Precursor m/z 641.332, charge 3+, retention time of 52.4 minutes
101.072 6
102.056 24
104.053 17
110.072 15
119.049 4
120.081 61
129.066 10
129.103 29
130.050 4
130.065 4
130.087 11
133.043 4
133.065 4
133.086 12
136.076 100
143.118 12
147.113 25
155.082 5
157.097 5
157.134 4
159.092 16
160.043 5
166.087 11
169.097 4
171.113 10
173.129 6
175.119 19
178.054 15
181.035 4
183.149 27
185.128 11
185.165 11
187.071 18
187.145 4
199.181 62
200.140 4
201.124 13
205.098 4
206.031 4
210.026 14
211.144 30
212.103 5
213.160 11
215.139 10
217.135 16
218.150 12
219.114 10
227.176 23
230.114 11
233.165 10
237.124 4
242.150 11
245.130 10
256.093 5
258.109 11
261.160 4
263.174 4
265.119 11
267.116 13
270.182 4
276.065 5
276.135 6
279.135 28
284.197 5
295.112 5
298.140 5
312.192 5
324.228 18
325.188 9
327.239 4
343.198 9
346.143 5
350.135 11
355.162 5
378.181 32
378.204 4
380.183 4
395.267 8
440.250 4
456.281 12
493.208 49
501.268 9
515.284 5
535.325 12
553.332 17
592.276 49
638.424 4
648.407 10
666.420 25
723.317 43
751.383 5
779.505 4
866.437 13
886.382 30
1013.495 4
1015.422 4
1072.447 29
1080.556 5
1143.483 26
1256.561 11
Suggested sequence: LIGATPIIAGEYMVDC(cam)AK [confident]
Modifications: carbamidomethylation on C16; Elemental formula: C85H140N20O26S2; Theoretical neutral mass: 1920.9689 Da; Bond coverage: 15 of 17; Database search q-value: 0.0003; Source protein: Uncharacterized protein (BOX15_Mlig006455g3, A0A267DDF3); Residues: 297-314; Species: Macrostomum lignano; Neutral mass: 1920.974 Da; Order taken from the database: A4-T5
Assignments: 147.113 -> y1, 218.150 -> y2, 378.181 -> y3, 493.208 -> y4, 592.276 -> y5, 723.317 -> y6, 886.382 -> y7, 1015.422 -> y8, 1072.447 -> y9, 1143.483 -> y10, 1256.561 -> y11, 227.176 -> b2, 284.197 -> b3, 456.281 -> b5, 553.332 -> b6, 666.420 -> b7, 779.505 -> b8, 129.103 -> y1-H2O, 130.087 -> y1-NH3, 200.140 -> y2-H2O, 201.124 -> y2-NH3, 535.325 -> b6-H2O, 648.407 -> b7-H2O, 199.181 -> a2, 638.424 -> a7, 101.072 -> int(GA-CO), 129.066 -> int(GA), 143.118 -> int(IG-CO), 157.134 -> int(IA-CO), 171.113 -> int(IG), 183.149 -> int(PI-CO), 185.128 -> int(IA), 187.071 -> int(GE), 211.144 -> int(PI), 212.103 -> int(GAT-H2O), 230.114 -> int(GAT), 242.150 -> int(IGA), 258.109 -> int(AGE), 267.116 -> int(YM-CO), 276.065 -> int(DC(cam)), 295.112 -> int(YM), 312.192 -> int(TPI), 324.228 -> int(PII), 343.198 -> int(IGAT), 346.143 -> int(MVD), 350.135 -> int(GEY), 395.267 -> int(PIIA), 102.056 -> imm E, 104.053 -> imm M, 133.043 -> imm C(cam), 136.076 -> imm Y

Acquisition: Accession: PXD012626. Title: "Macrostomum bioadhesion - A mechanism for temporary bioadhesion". The sample comes from Macrostomum lignano. Sample details: strain: DV1; material: tail tissue; extract: deglycosylated. Digestion: trypsin. Spectra were acquired by HCD fragmentation; the instrument was Q Exactive.